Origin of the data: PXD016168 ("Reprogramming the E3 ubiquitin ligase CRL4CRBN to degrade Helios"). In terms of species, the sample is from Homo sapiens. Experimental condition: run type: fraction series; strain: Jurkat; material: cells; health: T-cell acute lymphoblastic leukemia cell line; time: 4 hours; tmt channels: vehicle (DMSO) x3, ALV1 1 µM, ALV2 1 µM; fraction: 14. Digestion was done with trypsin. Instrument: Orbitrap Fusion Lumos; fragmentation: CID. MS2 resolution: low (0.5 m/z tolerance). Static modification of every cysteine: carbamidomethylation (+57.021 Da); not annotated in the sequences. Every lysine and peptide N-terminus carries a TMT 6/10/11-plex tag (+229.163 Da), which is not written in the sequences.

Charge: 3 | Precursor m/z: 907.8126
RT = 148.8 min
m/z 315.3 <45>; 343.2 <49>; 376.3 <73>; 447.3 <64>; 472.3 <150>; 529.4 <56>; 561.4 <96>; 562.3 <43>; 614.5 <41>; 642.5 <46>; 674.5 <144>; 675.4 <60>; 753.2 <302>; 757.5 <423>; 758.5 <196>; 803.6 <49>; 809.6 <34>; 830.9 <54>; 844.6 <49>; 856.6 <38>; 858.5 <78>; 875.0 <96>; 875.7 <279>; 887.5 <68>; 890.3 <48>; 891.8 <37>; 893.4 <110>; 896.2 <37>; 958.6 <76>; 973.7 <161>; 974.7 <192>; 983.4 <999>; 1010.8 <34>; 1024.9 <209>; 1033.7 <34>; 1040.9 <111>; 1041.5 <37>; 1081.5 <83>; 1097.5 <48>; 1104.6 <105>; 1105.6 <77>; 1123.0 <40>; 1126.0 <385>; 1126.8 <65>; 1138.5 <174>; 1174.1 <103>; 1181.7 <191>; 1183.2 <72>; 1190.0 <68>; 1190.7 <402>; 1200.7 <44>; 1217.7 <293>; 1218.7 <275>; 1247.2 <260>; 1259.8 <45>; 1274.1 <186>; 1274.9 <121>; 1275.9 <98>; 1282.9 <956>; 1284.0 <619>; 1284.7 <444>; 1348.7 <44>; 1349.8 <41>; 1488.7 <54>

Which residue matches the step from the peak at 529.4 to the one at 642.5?
The step is 113.1; leucine or isoleucine (L/I) has residue mass 113.1 and matches it.

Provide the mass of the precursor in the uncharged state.
2720.416 Da = 3 × (m/z − 1.00728).

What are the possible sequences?
IEGLDSEMIMRPSETEINAK
How sure: 0.99

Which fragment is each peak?
y1 376.3, y2 447.3, y3 561.4, y4 674.5, y5 803.6, y7 1033.7, y12++ 809.6, y13++ 875.0, y15++ 983.4, y16++ 1040.9, y18++ 1126.0, b1 343.2, b2 472.3, b3 529.4, b4 642.5, b5 757.5, b6 844.6, b7 973.7, b8 1104.6, b10 1348.7, b16++ 1024.9, b17++ 1081.5, b18++ 1138.5, a1 315.3, a4 614.5, y11++ or b11++ 753.2, y9 or b9 1217.7, y3 13C 562.3, y4 13C 675.4, b5 13C 758.5, b8 13C 1105.6, b10 13C 1349.8

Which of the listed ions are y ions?
y1, y2, y3, y4, y5, y7, y12, y13, y15, y16 and y18.

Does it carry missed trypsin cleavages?
No missed cleavages.

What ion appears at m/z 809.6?
Peak at m/z 809.6, assigned y12++: the last 12 residues (IMRPSETEINAK), charge 2+.

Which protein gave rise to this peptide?
Intermembrane lipid transfer protein VPS13A (VPS13A, Q96RL7), residues 1077 to 1096.